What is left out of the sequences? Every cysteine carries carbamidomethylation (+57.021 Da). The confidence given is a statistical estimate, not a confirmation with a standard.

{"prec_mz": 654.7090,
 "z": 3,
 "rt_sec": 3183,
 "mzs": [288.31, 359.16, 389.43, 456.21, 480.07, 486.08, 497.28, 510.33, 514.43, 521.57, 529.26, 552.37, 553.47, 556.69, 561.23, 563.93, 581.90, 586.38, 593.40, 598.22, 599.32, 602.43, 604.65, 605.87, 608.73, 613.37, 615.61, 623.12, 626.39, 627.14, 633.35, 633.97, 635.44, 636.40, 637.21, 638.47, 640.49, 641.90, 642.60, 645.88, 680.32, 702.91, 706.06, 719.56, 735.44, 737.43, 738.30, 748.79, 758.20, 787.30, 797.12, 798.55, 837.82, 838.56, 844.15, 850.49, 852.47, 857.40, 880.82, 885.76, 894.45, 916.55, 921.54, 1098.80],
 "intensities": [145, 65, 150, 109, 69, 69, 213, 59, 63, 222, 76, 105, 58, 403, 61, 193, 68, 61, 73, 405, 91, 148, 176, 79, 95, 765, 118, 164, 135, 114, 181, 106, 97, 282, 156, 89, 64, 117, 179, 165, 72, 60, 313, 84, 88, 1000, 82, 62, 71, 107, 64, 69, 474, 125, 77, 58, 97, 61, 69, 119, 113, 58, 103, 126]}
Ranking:
#1 RATGVVVSSALALGQYTLR (99%)
Modified residues: none; Mass error: -0.3 ppm; Intensity explained: 48%; Observed mass: 1961.105 Da; Residues whose order the peaks leave open: R1-V7, A10-L11, L18-R19
Annotation: y2 = 288.31 | y3 = 389.43 | b11++ = 521.57 | y4 = 552.37 | b12++ = 556.69 | b13-H2O++ = 604.65 | b13++ = 613.37 | y12++ = 640.49 | b14++ = 641.90 | y5 = 680.32 | b15++ = 706.06 | y6-H2O = 719.56 | y6 = 737.43 | y6 13C = 738.30 | b17++ = 837.82 | y7 = 850.49 | b9 = 857.40 | b18-H2O++ = 885.76 | b18++ or y18-H2O++ = 894.45 | y8 = 921.54

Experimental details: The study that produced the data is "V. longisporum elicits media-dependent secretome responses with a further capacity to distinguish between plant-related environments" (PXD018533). This one is from Verticillium longisporum. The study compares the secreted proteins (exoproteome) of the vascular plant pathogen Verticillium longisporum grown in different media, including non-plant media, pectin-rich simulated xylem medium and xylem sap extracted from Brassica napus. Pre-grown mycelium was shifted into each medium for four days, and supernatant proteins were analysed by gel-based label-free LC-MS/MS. Sample details: strain: Vl43; material: culture supernatant (exoproteome); medium: simulated xylem medium; time: 4 days in test medium after 4 days pre-culture. The protein sample was treated with trypsin for digestion. How were the spectra acquired? On LTQ Orbitrap Velos, using CID. Expect fragment mass errors of up to 0.5 m/z.